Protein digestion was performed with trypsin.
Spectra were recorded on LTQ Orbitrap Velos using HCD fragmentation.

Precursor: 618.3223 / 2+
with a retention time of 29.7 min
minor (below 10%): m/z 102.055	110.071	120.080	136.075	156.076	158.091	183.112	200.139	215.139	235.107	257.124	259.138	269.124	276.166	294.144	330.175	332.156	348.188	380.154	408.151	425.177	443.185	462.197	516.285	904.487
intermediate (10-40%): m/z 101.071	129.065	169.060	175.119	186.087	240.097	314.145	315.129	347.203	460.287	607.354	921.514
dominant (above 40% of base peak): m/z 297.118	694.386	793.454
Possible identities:
1) EGQQVSFIATR 99%
Modifications: none
Calculated mass: 1234.6306 Da
Matched intensity: 85%
Bonds covered: 8 of 10
Annotation: {"immonium Q": 101.071, "a1+": 102.055, "immonium F": 120.080, "y1-NH3+": 158.091, "b2-H2O+": 169.060, "y1+": 175.119, "int. GQ": 186.087, "int. SF": 235.107, "int. QQ": 257.124, "y2-NH3+": 259.138, "y2+": 276.166, "b3-H2O+": 297.118, "int. GQQ": 314.145, "b3+": 315.129, "y3-NH3+": 330.175, "y3+": 347.203, "int. SFI": 348.188, "b4-H2O+": 425.177, "b4+": 443.185, "y4+": 460.287, "y9-H2O++": 516.285, "y5+": 607.354, "y6+": 694.386, "y7+": 793.454, "y8-NH3+": 904.487, "y8+": 921.514}